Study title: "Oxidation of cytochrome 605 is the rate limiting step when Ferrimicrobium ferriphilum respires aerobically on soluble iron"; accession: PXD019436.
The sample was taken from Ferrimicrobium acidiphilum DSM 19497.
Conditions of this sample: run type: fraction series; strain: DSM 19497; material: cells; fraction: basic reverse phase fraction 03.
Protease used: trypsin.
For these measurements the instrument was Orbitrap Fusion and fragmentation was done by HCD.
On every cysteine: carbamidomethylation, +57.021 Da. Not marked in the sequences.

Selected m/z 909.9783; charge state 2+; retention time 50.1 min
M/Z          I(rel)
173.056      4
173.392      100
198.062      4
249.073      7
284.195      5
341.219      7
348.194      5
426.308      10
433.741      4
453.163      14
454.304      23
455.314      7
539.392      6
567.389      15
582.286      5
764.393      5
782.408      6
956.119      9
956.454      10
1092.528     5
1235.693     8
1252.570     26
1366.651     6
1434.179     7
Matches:
#1 AIVGLLPTSGGTVSLFGDD, probability 90%
Calculated monoisotopic mass: 1817.9411 Da; Precursor mass error: +0.5 ppm; Source protein: High-affinity branched-chain amino acid transport ATP-binding protein LivF (livF4, A0A0D8FT04); Species: Ferrimicrobium acidiphilum; Observed mass: 1817.942 Da
Peaks accounted for:
249.073: y(2)
284.195: b(3)
341.219: b(4)
348.194: SLF internal
426.308: a(5)
453.163: y(4)
454.304: b(5)
539.392: a(6)
567.389: b(6)
1235.693: b(14)-H2O
1252.570: y(13)